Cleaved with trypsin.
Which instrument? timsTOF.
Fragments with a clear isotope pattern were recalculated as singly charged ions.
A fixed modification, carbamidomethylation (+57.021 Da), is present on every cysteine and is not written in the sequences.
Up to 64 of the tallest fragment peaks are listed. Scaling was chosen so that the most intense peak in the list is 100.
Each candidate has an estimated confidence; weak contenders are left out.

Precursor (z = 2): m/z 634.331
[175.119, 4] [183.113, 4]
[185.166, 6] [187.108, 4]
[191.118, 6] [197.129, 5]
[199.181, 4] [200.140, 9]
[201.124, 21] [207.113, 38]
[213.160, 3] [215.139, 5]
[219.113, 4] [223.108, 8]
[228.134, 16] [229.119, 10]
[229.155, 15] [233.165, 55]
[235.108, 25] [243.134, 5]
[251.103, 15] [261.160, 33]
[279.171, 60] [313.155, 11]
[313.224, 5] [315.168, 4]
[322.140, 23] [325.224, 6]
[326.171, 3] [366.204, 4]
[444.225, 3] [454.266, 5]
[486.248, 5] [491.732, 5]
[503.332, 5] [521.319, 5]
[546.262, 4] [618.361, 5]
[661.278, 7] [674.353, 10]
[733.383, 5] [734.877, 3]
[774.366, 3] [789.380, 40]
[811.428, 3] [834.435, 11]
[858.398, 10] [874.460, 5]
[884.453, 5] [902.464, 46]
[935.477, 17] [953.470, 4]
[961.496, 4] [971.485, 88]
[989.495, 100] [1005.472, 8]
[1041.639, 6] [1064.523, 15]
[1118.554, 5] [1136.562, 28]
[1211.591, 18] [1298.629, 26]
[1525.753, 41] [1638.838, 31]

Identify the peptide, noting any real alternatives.
1) KPVEGYDISFL, confident, 99%

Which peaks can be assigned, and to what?
279.171 [y2], 366.204 [y3], 325.224 [b3], 454.266 [b4], 674.353 [b6], 789.380 [b7], 902.464 [b8], 989.495 [b9], 1136.562 [b10], 261.160 [y2-H2O], 884.453 [b8-H2O], 971.485 [b9-H2O], 486.248 [b9-H2O^2+], 1118.554 [b10-H2O], 961.496 [a9], 183.113 [int IS-H2O], 197.129 [int PV], 201.124 [int IS], 207.113 [int SF-CO], 229.119 [int VE], 235.108 [int SF], 326.171 [int PVE]